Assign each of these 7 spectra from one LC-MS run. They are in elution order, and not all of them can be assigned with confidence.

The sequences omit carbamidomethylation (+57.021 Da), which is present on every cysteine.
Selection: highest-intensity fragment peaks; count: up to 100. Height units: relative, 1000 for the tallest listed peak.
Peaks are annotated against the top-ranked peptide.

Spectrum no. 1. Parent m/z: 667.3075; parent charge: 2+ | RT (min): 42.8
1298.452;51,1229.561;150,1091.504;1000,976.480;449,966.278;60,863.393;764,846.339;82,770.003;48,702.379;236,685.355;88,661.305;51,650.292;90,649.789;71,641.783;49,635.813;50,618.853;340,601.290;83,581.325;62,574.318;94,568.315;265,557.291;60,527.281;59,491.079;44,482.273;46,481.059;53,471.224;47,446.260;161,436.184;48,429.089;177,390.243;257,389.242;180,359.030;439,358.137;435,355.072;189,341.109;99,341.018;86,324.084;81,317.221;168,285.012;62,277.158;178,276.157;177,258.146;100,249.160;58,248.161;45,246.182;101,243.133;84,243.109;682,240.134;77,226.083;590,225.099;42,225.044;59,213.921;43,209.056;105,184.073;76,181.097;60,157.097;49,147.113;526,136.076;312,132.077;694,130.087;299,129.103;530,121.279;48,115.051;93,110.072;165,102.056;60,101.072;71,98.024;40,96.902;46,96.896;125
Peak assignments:
- y1+, 147.113
- y2+, 246.182
- y3+, 317.221
- y4+, 446.260
- y5+, 574.318
- y7+, 863.393
- y8+, 976.480
- y9+, 1091.504
- b2+, 243.109
- b3+, 358.137
- b4+, 471.224
- y1-H2O+, 129.103
- y1-NH3+, 130.087
- y5-NH3+, 557.291
- y6-H2O+, 685.355
- y10-H2O++, 601.290
- b2-H2O+, 225.099
- b2-NH3+, 226.083
- b3-NH3+, 341.109
- imm. Q, 101.072
- imm. E, 102.056
Leading candidate: NQDLCQ[Deamidated]QEAVK, probability 95% / NQDLCQQ[Deamidated]EAVK, probability 5%
The doubt is over which residue is modified.

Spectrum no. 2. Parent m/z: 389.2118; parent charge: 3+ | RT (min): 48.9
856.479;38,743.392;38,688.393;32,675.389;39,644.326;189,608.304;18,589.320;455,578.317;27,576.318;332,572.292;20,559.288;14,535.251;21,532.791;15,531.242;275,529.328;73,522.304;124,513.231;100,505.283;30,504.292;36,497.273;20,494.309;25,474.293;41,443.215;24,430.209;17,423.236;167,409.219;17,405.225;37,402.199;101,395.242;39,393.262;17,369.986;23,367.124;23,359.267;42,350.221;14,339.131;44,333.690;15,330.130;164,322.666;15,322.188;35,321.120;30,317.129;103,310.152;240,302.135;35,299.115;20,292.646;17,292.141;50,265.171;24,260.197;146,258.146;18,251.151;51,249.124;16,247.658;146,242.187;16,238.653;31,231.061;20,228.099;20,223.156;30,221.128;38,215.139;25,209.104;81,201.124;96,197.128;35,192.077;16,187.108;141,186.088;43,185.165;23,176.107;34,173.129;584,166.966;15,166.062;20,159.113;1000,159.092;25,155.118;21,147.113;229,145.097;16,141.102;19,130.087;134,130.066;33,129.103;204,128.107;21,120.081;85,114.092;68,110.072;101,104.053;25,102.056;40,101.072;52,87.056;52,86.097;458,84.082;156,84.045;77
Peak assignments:
- y1+, 147.113
- y4+, 402.199
- y5+, 531.242
- y6+, 644.326
- y6++, 322.666
- y7+, 743.392
- y8+, 856.479
- y9++, 497.273
- y10++, 532.791
- b3+, 310.152
- b4+, 423.236
- b5+, 522.304
- y1-H2O+, 129.103
- y1-NH3+, 130.087
- y5-H2O+, 513.231
- b3-H2O+, 292.141
- b4-H2O+, 405.225
- b5-H2O+, 504.292
- a2+, 145.097
- a4+, 395.242
- a5+, 494.309
- internal-AHI, 322.188
- internal-HIV, 350.221
- imm. E-H2O, 84.045
- imm. K-NH3, 84.082
- imm. L/I, 86.097
- imm. E, 102.056
- imm. H, 110.072
Leading candidate: TAHIVLED[Dehydrated]GTK, probability 65% / TAHIVLEDGT[Dehydrated]K, probability 20%
The doubt is over which residue is modified.

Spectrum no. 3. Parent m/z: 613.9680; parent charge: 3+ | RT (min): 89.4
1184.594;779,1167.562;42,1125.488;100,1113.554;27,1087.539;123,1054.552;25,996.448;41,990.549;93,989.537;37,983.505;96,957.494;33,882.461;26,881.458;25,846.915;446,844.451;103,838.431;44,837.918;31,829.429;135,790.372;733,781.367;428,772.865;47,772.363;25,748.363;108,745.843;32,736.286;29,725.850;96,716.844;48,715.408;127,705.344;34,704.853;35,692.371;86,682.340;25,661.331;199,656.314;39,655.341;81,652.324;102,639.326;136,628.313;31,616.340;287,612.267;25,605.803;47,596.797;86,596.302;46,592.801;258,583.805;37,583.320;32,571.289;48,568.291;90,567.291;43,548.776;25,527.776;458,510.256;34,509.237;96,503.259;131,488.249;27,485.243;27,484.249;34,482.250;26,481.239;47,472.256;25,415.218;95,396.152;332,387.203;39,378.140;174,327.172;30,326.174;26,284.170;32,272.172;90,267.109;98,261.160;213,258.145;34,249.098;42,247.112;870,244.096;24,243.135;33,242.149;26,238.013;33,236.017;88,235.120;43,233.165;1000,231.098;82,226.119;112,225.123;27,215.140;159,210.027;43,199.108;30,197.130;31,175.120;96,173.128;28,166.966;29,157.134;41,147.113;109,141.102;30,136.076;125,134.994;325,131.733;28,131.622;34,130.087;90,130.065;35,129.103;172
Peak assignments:
- y4+, 503.259
- y5+, 616.340
- y6+, 715.408
- y7+, 844.451
- y10+, 1087.539
- y11+, 1184.594
- y11++, 592.801
- y12++, 661.331
- y13++, 725.850
- y14++, 790.372
- y15++, 846.915
- b2+, 261.160
- b9+, 996.448
- b10+, 1125.488
- y4-H2O+, 485.243
- y11-NH3+, 1167.562
- y12-H2O++, 652.324
- y13-H2O++, 716.844
- y14-H2O++, 781.367
- a2+, 233.165
- internal-LE-CO, 215.140
- internal-LE-H2O, 225.123
- internal-HP, 235.120
- internal-LE, 243.135
- internal-GGE, 244.096
- internal-EH-H2O, 249.098
- internal-EH, 267.109
- internal-EEH-H2O, 378.140
- internal-EEH, 396.152
- internal-LEEH, 509.237
Leading candidate: FLEEHPGGEEVLREQA, probability 99%

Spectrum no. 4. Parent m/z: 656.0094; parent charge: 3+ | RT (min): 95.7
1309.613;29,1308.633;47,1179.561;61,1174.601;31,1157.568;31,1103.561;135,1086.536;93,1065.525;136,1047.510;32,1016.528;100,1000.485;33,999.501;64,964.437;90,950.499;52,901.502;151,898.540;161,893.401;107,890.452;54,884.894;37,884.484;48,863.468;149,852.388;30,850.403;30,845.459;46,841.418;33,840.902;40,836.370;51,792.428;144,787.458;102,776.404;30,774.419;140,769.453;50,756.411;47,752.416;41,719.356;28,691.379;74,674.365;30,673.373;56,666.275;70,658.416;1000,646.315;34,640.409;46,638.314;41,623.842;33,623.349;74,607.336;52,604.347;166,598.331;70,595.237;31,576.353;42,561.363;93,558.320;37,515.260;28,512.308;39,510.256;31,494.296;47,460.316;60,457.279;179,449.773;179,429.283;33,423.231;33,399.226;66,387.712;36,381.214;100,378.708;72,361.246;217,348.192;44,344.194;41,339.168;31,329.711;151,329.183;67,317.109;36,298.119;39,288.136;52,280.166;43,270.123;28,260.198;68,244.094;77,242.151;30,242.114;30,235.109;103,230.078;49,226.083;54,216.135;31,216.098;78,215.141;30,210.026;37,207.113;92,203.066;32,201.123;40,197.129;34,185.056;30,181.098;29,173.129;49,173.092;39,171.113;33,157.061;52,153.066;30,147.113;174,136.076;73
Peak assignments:
- y1+, 147.113
- y2+, 260.198
- y3+, 361.246
- y4+, 460.316
- y5+, 561.363
- y6+, 658.416
- y6++, 329.711
- y7+, 787.458
- y8+, 901.502
- y9+, 1016.528
- y10+, 1103.561
- y11+, 1174.601
- b2+, 216.135
- b3+, 344.194
- b4+, 457.279
- b5+, 604.347
- b6+, 691.379
- b7+, 792.428
- b8+, 863.468
- b9+, 950.499
- b10+, 1065.525
- b11+, 1179.561
- y6-H2O+, 640.409
- y7-H2O+, 769.453
- y8-NH3+, 884.484
- y9-NH3+, 999.501
- y10-NH3+, 1086.536
- y11-NH3+, 1157.568
- b6-H2O+, 673.373
- b7-H2O+, 774.419
- b7-H2O++, 387.712
- b8-H2O+, 845.459
- b8-H2O++, 423.231
- b10-H2O+, 1047.510
- a4+, 429.283
- a5+, 576.353
- internal-TA, 173.092
- internal-TV-CO, 173.129
- internal-SD-H2O, 185.056
- internal-TI-H2O, 197.129
- internal-TV, 201.123
- internal-SD, 203.066
- internal-FS-CO, 207.113
- internal-TI, 215.141
- internal-SQ, 216.098
- internal-DN, 230.078
- internal-FS, 235.109
- internal-QI, 242.151
- internal-NQ[Deamidated], 244.094
- internal-SDN, 317.109
- internal-SQI, 329.183
- internal-IFS, 348.192
- internal-PTVT, 399.226
- internal-PTVTI, 512.308
Leading candidate: KSQIFSTASDNQ[Deamidated]PTVTIK, probability 99%

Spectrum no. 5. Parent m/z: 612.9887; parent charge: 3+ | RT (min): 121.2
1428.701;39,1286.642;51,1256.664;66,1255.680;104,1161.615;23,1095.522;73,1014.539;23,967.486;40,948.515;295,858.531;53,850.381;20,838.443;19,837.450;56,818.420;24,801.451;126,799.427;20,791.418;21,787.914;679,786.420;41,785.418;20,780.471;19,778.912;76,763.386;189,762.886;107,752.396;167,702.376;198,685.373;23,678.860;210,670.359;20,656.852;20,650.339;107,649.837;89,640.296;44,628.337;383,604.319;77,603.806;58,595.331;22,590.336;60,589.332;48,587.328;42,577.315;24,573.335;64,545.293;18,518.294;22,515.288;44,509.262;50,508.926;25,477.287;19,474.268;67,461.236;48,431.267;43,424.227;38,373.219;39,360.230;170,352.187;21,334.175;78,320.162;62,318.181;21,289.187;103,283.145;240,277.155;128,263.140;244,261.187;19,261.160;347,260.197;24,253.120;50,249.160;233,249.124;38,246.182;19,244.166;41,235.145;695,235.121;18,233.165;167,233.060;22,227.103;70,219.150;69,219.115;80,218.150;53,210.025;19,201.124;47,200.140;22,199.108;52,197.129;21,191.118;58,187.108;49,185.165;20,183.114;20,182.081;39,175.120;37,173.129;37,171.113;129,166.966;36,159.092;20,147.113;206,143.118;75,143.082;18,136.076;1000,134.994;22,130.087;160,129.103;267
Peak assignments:
- y1+, 147.113
- y2+, 218.150
- y3+, 289.187
- y5+, 461.236
- y10++, 515.288
- y12++, 628.337
- y13++, 678.860
- y14++, 752.396
- y15++, 787.914
- y16++, 837.450
- b2+, 263.140
- b3+, 334.175
- y1-H2O+, 129.103
- y1-NH3+, 130.087
- y2-H2O+, 200.140
- y2-NH3+, 201.124
- y15-H2O++, 778.912
- a2+, 235.145
- internal-AA, 143.082
- internal-VA-CO, 143.118
- internal-VA, 171.113
- internal-AF-CO, 191.118
- internal-TP, 199.108
- internal-AF, 219.115
- internal-PE, 227.103
- internal-FT, 249.124
- internal-VAF, 318.181
- internal-AFT, 320.162
- imm. Y, 136.076
Leading candidate: YVAFTPEGERLIGDAAK, probability 99%

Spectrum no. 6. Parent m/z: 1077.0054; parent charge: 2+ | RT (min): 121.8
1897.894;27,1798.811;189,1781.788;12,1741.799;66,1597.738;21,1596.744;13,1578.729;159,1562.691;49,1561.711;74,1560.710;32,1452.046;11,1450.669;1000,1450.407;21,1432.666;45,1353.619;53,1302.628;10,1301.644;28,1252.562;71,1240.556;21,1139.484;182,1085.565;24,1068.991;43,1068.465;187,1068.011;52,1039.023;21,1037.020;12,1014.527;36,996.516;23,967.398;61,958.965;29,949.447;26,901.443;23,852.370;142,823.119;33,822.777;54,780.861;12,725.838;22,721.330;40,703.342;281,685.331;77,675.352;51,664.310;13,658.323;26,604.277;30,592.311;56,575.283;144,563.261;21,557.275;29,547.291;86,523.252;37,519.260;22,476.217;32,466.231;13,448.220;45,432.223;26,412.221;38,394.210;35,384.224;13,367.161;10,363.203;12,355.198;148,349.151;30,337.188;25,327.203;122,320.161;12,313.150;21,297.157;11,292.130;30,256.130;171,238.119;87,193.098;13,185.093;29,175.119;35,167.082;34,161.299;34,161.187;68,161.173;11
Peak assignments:
- y1+, 175.119
- y3+, 432.223
- y4+, 563.261
- y5+, 664.310
- y6+, 721.330
- y7+, 852.370
- y8+, 967.398
- y10+, 1139.484
- y11+, 1252.562
- y12+, 1353.619
- y13+, 1450.669
- y13++, 725.838
- y14+, 1578.729
- y15+, 1741.799
- y16+, 1798.811
- y17+, 1897.894
- y17++, 949.447
- b2+, 185.093
- b3+, 256.130
- b4+, 355.198
- b5+, 412.221
- b6+, 575.283
- b7+, 703.342
- b9+, 901.443
- b10+, 1014.527
- b11+, 1085.565
- b13+, 1301.644
- y14-H2O+, 1560.710
- y14-NH3+, 1561.711
- y14-H2O++, 780.861
- y16-NH3+, 1781.788
- b2-H2O+, 167.082
- b3-H2O+, 238.119
- b4-H2O+, 337.188
- b5-H2O+, 394.210
- b6-H2O+, 557.275
- b7-H2O+, 685.331
- b10-H2O+, 996.516
- a4+, 327.203
- a5+, 384.224
- a6+, 547.291
- a7+, 675.352
- internal-YQ, 292.130
- internal-VGY, 320.161
- internal-GYQ, 349.151
- internal-VGYQ, 448.220
Leading candidate: PSAVGYQPTLATDMGTMQER, probability 99%

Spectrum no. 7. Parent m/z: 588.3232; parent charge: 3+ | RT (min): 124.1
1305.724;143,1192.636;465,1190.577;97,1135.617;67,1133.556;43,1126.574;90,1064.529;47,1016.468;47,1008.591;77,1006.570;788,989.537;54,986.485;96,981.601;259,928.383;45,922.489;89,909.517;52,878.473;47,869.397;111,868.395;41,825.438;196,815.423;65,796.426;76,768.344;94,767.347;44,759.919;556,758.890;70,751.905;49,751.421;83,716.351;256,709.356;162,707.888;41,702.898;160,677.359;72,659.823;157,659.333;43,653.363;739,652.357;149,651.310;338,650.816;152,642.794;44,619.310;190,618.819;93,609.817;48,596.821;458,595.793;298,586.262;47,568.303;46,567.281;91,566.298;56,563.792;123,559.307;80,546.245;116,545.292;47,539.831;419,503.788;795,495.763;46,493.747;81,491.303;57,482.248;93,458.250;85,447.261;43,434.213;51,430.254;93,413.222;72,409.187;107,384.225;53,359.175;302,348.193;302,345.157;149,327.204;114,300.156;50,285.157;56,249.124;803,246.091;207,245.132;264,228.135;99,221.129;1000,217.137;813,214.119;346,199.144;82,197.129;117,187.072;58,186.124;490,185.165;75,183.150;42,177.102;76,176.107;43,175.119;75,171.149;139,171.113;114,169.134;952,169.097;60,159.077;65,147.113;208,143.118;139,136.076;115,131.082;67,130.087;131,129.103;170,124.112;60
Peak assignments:
- y1+, 147.113
- y7+, 796.426
- y8+, 909.517
- y9+, 1006.570
- y9++, 503.788
- y10+, 1135.617
- y11+, 1192.636
- y11++, 596.821
- y12+, 1305.724
- y12++, 653.363
- y13++, 702.898
- y14++, 759.919
- y15++, 825.438
- b2+, 245.132
- b3+, 359.175
- y1-H2O+, 129.103
- y1-NH3+, 130.087
- y9-NH3+, 989.537
- y10-H2O++, 559.307
- a2+, 217.137
- internal-IGE, 300.156
- internal-NVI, 327.204
- internal-MNV, 345.157
- internal-NVIG, 384.225
Leading candidate: IMNVIGEPID[Dehydrated]ERGPIK, probability 65% / IMNVIGEPIDE[Dehydrated]RGPIK, probability 20%
The doubt is over which residue is modified.

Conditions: In terms of species, the sample is from Mus musculus. The study asks how the mRNA-binding protein CLUH organises mitochondrial metabolism in liver cells in response to nutrients. Label-free proteomics compared primary hepatocytes from liver-specific Cluh knockout mice and wild-type littermates, under basal glucose-rich medium and after 2 h of HBSS starvation. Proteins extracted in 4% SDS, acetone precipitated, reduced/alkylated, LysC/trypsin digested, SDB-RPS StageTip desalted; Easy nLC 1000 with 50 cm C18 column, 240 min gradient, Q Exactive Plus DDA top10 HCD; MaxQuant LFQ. Experimental condition: material: primary hepatocytes; genotype: liver-specific Cluh knockout. The digest was prepared with trypsin. Frag. method: HCD.